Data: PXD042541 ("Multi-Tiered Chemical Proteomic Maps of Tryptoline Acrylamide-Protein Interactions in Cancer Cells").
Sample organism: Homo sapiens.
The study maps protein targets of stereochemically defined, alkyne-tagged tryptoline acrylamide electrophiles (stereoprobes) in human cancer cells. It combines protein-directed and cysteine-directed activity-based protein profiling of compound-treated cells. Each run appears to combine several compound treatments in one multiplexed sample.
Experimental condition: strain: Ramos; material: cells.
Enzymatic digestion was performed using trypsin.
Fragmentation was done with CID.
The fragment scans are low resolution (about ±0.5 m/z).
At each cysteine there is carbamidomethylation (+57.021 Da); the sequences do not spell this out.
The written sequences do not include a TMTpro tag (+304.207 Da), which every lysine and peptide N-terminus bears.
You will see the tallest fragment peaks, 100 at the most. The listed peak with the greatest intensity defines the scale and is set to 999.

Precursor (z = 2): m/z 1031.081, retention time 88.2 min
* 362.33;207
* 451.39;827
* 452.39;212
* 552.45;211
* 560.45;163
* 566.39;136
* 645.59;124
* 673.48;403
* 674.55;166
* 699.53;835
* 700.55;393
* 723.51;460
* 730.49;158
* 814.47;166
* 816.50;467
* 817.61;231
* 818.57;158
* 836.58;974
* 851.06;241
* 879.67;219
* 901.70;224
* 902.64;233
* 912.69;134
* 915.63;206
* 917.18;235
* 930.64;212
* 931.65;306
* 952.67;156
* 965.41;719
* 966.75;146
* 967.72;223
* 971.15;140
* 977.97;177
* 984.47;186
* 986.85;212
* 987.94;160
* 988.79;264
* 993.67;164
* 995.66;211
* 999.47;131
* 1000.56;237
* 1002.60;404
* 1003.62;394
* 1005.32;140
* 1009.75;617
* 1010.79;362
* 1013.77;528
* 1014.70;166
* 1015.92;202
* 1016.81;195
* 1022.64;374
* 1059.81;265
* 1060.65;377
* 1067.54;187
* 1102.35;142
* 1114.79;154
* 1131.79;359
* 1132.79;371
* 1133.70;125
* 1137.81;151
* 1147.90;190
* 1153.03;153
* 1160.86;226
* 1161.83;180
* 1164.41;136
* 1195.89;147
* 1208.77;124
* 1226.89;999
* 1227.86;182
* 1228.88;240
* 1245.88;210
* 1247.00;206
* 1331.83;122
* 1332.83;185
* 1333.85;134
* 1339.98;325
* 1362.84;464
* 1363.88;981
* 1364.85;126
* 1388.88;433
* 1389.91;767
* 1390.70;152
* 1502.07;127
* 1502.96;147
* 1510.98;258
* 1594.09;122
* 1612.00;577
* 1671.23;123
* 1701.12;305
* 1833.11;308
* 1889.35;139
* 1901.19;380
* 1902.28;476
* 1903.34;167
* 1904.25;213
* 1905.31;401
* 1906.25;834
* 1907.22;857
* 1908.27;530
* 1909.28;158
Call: GPTLGSIETSDFTK
Confidence: 99%
Modifications: only the fixed ones | Chemical formula: C79[13C]14H151N17[15N]4O30 | Matched intensity: 24% | Bond coverage: 11 of 13 | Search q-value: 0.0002 | Protein match: Ubiquitin-conjugating enzyme E2 J2 (UBE2J2, Q8N2K1) | Species: Homo sapiens | Residues whose order the peaks leave open: P2-T3, S6-I7
Peak annotations: 362.33 b(1), 451.39 y(1), 452.39 y(1) isotope, 552.45 y(2), 560.45 b(3), 566.39 y(7)++, 645.59 a(4), 673.48 b(4), 674.55 b(4) isotope, 699.53 y(3), 700.55 y(3) isotope, 730.49 b(5), 814.47 y(4), 901.70 y(5), 902.64 a(7), 912.69 b(7)-H2O, 930.64 b(7), 1002.60 y(6), 1059.81 b(8), 1131.79 y(7), 1160.86 b(9), 1161.83 b(9) isotope, 1331.83 y(9), 1362.84 b(11), 1388.88 y(10)